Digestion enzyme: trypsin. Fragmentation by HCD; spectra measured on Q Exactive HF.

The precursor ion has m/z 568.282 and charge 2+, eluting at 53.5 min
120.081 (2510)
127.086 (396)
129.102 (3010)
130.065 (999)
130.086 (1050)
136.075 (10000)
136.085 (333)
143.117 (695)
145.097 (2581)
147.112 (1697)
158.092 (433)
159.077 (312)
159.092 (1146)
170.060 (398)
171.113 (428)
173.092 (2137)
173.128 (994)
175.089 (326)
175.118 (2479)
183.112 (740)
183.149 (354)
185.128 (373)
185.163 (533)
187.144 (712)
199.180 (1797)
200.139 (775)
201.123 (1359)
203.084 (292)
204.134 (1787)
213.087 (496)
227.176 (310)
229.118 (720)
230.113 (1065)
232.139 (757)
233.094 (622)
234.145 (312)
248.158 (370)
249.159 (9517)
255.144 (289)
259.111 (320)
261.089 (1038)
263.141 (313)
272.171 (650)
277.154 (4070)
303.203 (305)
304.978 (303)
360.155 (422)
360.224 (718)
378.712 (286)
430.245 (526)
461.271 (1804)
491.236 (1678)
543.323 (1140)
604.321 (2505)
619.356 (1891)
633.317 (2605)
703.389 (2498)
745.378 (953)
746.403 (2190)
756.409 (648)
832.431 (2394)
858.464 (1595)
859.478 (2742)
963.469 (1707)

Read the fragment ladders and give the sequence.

Precursor record: m/z 568.282 | charge 2+ | neutral mass 1134.549 Da.

From the C-terminus, the y series, with water plus one proton (19.018) as its origin:
y1 175.118: +156.100 = R
y2 232.139: +57.021 = G
y4 491.236: +259.097 = possibly C(+57.02) + V, or M + Q
y5 604.321: +113.085 = L/I
y6 703.389: +99.068 = V
y7 832.431: +129.042 = E
y8 963.469: +131.038 = M
From the last y ion to the intact peptide (MH+): 172.09 = possibly A + T

Result: {172.09}MEVL{259.097}GR, incomplete where a mass is shown. L is written for L/I.

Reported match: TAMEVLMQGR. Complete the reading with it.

172.09 = TA (calculated 172.085)
259.097 = MQ (calculated 259.099)
The peptide's calculated mass is 1134.553 Da.

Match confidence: 99%
Peak labels: 145.10 [a2+] | 158.09 [y1-NH3+] | 173.09 [b2+] | 175.12 [y1+] | 232.14 [y2+] | 360.16 [int. MEV] | 491.24 [y4+] | 604.32 [y5+] | 703.39 [y6+] | 832.43 [y7+] | 963.47 [y8+]